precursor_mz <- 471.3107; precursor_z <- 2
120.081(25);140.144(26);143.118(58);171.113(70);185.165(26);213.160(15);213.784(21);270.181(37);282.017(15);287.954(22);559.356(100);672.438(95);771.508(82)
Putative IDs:
1) AVVLAK(+72.02)LR - 40%
Peaks accounted for: 143.118: a2, 171.113: b2, 185.165: VL-CO internal, 213.160: VL internal, 270.181: b3, 559.356: y4, 672.438: y5, 771.508: y6

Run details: Organism(s): Frankliniella sp. BIOUG14947-G11. Sample details: material: whole insect; extract: anti-lactyllysine immunoaffinity enrichment. The digest was prepared with trypsin. How were the spectra acquired? On Q Exactive HF, using HCD.